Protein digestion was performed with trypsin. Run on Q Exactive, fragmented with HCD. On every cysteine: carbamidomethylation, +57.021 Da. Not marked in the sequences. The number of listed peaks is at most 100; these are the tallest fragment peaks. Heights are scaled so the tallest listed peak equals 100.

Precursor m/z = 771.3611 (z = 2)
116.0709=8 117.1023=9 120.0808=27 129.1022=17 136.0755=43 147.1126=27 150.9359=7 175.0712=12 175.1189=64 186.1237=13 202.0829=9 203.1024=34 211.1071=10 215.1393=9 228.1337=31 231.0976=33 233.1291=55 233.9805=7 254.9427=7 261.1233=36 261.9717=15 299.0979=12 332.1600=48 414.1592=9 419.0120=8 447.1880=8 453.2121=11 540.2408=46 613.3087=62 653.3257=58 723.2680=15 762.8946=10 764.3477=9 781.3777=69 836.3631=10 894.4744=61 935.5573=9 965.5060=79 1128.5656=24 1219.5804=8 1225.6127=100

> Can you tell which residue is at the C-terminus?
R, that is, arginine.

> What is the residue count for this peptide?
Length: 13 residues.

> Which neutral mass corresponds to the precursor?
It is 1540.708 Da, since (m/z − 1.00728) × 2 gives that value.

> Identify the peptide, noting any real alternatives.
DSNPYAIQISYDR - 0.90

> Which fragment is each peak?
y_10 1225.6127, y_8 965.5060, y_6 781.3777, y_1 175.1189, y_10^2+ 613.3087, y_7 894.4744, y_5 653.3257, PY-28 internal 233.1291, PYA internal 332.1600, y_4 540.2408, imm(Y) 136.0755, PY internal 261.1233, y_9 1128.5656, b_3-18 299.0979, a_2 175.0712, y_3 453.2121, b_4 414.1592, SN internal 202.0829, y_6-17 764.3477

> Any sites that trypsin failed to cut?
No.

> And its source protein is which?
Hypoxia up-regulated protein 1 (TRIADDRAFT_33578, B3SCT3, Trichoplax adhaerens), residues 408 to 420.

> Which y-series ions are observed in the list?
y1, y3, y4, y5, y6, y7, y8, y9 and y10.